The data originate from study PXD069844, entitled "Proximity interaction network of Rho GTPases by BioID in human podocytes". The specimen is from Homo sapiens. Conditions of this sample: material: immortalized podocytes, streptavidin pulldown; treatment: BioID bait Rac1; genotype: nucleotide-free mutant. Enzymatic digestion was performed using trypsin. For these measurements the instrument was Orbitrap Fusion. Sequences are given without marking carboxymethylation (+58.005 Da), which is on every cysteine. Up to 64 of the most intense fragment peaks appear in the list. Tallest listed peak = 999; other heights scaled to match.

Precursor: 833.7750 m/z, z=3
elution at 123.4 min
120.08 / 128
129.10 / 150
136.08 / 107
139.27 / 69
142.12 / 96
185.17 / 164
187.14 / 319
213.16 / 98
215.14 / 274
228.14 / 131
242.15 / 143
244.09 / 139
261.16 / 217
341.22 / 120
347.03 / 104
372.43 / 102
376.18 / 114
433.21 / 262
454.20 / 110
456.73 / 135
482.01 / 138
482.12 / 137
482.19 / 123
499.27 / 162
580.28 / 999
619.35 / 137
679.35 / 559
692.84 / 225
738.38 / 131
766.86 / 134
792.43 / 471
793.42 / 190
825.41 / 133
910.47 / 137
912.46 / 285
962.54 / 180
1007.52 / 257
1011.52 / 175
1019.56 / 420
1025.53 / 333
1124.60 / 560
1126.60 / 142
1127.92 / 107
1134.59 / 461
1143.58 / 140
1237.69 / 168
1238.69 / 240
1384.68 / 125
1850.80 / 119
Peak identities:
mz,ion
261.16,y2 +NK
376.18,y3 +D
433.21,y4 +G
580.28,y5 +F
679.35,y6 +V
792.43,y7 +L
962.54,y9 +GL
1019.56,y10 +G
1134.59,y11 +D
215.14,b2 +LT
825.41,b8
912.46,b9 +S
456.73,b9 2+
1025.53,b10 +I
1124.60,b11 +V
1237.69,b12 +I
619.35,b12 2+
129.10,y1-H2O
1007.52,b10-H2O
187.14,a2
185.17,int IV-CO
213.16,int IV
228.14,int GGL
242.15,int IQ
341.22,int VIQ
120.08,F immonium
1238.69,b12 isotope
Likeliest peptide: LTSDATVHSIVIQDGGLLVFGDNK [almost certain]
Mods: none | Precursor mass error: +0.6 ppm | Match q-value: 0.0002 | Observed mass: 2498.303 Da